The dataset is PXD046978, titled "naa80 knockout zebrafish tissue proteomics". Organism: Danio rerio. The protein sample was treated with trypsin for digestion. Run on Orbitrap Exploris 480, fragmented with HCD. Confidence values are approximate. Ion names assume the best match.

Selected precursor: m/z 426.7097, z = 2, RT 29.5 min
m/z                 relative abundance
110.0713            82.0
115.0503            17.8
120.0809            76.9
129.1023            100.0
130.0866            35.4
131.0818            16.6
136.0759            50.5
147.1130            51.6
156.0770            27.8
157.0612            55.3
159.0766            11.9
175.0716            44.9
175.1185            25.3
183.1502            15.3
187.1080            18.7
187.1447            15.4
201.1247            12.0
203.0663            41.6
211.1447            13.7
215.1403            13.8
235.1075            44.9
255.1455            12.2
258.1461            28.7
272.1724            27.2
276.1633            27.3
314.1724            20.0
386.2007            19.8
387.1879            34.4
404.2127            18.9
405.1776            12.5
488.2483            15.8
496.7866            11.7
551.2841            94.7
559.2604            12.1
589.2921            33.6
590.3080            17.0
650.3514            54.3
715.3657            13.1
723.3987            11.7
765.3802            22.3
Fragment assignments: 147.1130 y1 +K, 404.2127 y3 +QE, 551.2841 y4 +F, 650.3514 y5 +V, 765.3802 y6 +D, 203.0663 b2 +SD, 129.1023 y1-H2O, 130.0866 y1-NH3, 258.1461 y2-H2O, 386.2007 y3-H2O, 387.1879 y3-NH3, 175.0716 a2, 405.1776 int. FQE, 120.0809 Imm-F
Sequences that fit:
1. SDVFQEK: very strong
PTMs: none; Formula: C37H57N9O14; Precursor mass error: +2.8 ppm; Explained intensity: 51%; Backbone bonds with an ion: 5 of 6; Source protein: Uncharacterized protein isoform X1 (LOC100330485, A0A8M9PY66); Protein positions: 157-163; Neutral mass: 851.405 Da; Termini: one end was not made by the enzyme